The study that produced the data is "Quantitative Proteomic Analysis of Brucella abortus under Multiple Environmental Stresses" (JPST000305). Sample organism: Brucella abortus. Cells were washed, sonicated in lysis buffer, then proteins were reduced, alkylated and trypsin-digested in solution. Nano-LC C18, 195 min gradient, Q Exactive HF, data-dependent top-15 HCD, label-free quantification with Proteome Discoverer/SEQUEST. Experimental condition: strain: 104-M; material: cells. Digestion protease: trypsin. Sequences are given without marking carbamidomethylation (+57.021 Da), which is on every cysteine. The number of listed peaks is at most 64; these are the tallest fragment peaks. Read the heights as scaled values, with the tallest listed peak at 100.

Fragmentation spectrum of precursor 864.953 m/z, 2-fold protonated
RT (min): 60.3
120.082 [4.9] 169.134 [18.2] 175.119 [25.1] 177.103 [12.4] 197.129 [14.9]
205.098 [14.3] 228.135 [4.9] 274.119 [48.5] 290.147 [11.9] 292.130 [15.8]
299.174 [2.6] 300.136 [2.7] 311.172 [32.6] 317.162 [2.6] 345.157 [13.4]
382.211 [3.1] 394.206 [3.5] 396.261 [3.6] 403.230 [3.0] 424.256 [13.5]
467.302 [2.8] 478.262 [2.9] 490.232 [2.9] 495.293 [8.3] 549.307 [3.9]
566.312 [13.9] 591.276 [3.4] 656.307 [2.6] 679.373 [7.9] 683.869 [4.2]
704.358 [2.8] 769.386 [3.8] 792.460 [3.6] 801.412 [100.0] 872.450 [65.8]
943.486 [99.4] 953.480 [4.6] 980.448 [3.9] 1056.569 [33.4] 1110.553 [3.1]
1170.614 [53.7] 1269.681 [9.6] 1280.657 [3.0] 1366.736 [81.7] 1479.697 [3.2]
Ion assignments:
ion	m/z
y(1) +R	175.119
y(2) +D	290.147
y(4) +AE	490.232
y(5) +T	591.276
y(6) +L	704.358
y(7) +P	801.412
y(8) +A	872.450
y(9) +A	943.486
y(10) +L	1056.569
y(11) +N	1170.614
y(12) +V	1269.681
y(13) +P	1366.736
y(13)(2+)	683.869
b(2) +GF	205.098
b(3) +S	292.130
b(3)-H2O	274.119
b(4)-H2O	345.157
b(7)-NH3	656.307
b(8)-NH3	769.386
a(2)	177.103
internal PV-CO	169.134
internal PV	197.129
internal NL	228.135
internal NLA	299.174
internal PVN	311.172
internal APVN	382.211
internal PVNL	424.256
internal PVNLA	495.293
immonium F	120.082
Best candidate: GFSAPVNLAAPLTAEDR
Confidence: 99%
Modifications: none
Theoretical neutral mass: 1727.8842 Da
Backbone bonds with an ion: 14 of 16
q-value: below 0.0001
Protein match: Aminopeptidase N (pepN, Q57EC3)
Residues: 546-562
Organism: Brucella abortus
Precursor neutral mass: 1727.891 Da